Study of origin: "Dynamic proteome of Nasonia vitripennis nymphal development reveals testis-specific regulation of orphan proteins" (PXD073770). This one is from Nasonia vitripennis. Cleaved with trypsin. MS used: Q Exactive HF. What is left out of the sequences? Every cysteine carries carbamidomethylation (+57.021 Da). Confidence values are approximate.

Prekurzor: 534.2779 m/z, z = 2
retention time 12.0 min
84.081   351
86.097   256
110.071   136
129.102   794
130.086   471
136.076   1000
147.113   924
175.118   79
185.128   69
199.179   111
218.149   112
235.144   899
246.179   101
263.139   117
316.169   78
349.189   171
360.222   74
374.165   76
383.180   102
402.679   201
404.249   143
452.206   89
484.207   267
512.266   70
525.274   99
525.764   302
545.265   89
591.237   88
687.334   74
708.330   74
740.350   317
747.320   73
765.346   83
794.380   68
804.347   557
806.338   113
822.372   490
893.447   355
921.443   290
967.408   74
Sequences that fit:
  RGETTYGGVK [0.99]
Modified residues: none | Elemental formula: C45H74N14O16 | Precursor error: +0.5 ppm | Explained intensity: 60% | Protein: acetyl-CoA C-acetyltransferase (100117970, A0A7M7Q6S2) | Protein positions: 147-156 | Observed mass: 1066.541 Da | Order not fixed by the main ion series: R1-T5
Identified fragments:
Imm-K-NH3	84.081
y1-H2O	129.102
y1-NH3	130.086
Imm-Y	136.076
y1	147.113
y2	246.179
y4	360.222
b7(2+)	383.180
b8-H2O(2+)	402.679
p-H2O(2+)	525.274
p-NH3(2+)	525.764
b5	545.265
b6	708.330
b7	765.346
a8	794.380
b8	822.372
y9-H2O	893.447
b9	921.443